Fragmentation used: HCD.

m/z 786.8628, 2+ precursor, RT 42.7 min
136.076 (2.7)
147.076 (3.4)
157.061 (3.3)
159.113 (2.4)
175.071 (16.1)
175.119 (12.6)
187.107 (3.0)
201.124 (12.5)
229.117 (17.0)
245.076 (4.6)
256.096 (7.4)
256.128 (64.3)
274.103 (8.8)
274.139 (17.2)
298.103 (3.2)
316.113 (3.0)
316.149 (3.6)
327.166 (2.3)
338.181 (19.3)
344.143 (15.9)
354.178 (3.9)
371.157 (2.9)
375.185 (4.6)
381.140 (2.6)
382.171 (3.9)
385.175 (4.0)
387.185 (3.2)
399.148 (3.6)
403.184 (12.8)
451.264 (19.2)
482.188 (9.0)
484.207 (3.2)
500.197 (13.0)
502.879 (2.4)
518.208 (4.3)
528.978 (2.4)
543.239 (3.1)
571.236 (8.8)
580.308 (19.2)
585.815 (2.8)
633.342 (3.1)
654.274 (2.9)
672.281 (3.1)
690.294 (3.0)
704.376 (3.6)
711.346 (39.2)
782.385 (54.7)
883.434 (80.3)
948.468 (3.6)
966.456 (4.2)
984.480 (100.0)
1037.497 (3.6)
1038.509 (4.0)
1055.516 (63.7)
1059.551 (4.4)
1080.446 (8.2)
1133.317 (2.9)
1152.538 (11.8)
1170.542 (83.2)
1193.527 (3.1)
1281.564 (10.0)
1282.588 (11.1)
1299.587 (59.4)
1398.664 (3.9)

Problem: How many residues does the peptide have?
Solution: 14 amino acid residues.

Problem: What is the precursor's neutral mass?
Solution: 1571.711 Da, i.e. (m/z − 1.00728) × 2.

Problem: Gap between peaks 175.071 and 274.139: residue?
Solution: The spacing of 99.068 matches valine (V), whose residue mass is 99.068.

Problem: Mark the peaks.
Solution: y8 (984.480); y10 (1170.542); y7 (883.434); b3-H2O (256.128); y9 (1055.516); y11 (1299.587); y6 (782.385); y5 (711.346); y2 (338.181); y3 (451.264); y4 (580.308); b3 (274.139); int. VE (229.117); b2 (175.071); int. VED (344.143); b5-H2O (500.197); b4 (403.184); y1 (175.119); int. VE-CO (201.124); y10-H2O (1152.538); b6-H2O (571.236); int. ED (245.076); a4 (375.185); b5 (518.208); b4-H2O (385.175); y9-H2O iso1 (1038.509); y12 (1398.664); int. SVE (316.149); y9-H2O (1037.497); a2 (147.076); b2-H2O (157.061); int. EDA-H2O (298.103); b7-H2O (672.281); int. SV (187.107); b7 (690.294); int. EDA (316.113); imm(Y) (136.076); int. SV-CO (159.113)

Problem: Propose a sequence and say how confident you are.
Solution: SSVEDATTAMELYR
Estimated probability: 99%
Could also be: nothing close

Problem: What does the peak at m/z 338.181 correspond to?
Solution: The peak at m/z 338.181 belongs to y2, i.e. the last 2 residues (YR), charge 1+.

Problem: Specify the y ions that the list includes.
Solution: y1, y2, y3, y4, y5, y6, y7, y8, y9, y10, y11 and y12.

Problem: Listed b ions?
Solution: b2, b3, b4, b5 and b7.